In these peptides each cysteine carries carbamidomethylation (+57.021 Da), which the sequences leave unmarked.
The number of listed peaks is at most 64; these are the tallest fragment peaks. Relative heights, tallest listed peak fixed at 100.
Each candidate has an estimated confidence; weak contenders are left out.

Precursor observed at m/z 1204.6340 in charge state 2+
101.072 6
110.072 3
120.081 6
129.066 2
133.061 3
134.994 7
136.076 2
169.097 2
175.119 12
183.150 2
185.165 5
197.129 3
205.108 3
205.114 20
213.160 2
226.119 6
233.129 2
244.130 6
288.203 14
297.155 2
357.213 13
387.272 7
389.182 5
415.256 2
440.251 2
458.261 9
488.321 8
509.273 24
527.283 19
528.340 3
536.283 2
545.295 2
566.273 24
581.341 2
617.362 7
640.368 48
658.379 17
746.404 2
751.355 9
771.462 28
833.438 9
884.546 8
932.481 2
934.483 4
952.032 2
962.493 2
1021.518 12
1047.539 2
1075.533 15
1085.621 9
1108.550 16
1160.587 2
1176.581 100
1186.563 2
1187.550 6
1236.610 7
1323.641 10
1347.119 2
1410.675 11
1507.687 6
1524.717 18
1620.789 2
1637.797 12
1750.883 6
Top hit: [+43.0058]-SILTSLLLNSSQSSTSEETVLR
ID confidence: 99%
Formula: C100H174N28O40
Precursor error: +3.8 ppm
Intensity explained: 57%
Cleavages seen: 20 of 21
Protein match: Transcription intermediary factor 1-alpha (TRIM24, O15164)
Protein positions: 758-779
Precursor neutral mass: 2407.253 Da
Order taken from the database: S1-I2
Peaks accounted for:
101.072 6 imm(Q)
110.072 3 none
120.081 6 none
129.066 2 none
133.061 3 none
134.994 7 none
136.076 2 none
169.097 2 none
175.119 12 y1
183.150 2 none
185.165 5 internal VL-CO
197.129 3 none
205.108 3 none
205.114 20 none
213.160 2 internal VL
226.119 6 b2-H2O
233.129 2 none
244.130 6 b2
288.203 14 y2
297.155 2 none
357.213 13 b3
387.272 7 y3
389.182 5 none
415.256 2 internal ILTS
440.251 2 b4-H2O
458.261 9 b4
488.321 8 y4
509.273 24 none
527.283 19 b5-H2O
528.340 3 none
536.283 2 none
545.295 2 b5
566.273 24 none
581.341 2 none
617.362 7 y5
640.368 48 b6-H2O
658.379 17 b6
746.404 2 y6
751.355 9 none
771.462 28 b7
833.438 9 y7
884.546 8 b8
932.481 2 y17++
934.483 4 y8
952.032 2 none
962.493 2 none
1021.518 12 y9
1047.539 2 none
1075.533 15 none
1085.621 9 b10
1108.550 16 y10
1160.587 2 none
1176.581 100 none
1186.563 2 none
1187.550 6 none
1236.610 7 y11
1323.641 10 y12
1347.119 2 none
1410.675 11 y13
1507.687 6 y14-NH3
1524.717 18 y14
1620.789 2 none
1637.797 12 y15
1750.883 6 y16

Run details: The material is from Homo sapiens. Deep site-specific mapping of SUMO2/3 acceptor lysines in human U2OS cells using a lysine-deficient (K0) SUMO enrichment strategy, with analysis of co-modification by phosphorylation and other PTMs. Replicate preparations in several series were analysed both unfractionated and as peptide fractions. Sample details: strain: U2OS; material: cells; method: Q Exactive HF. Enzyme: trypsin. Fragmentation technique: HCD.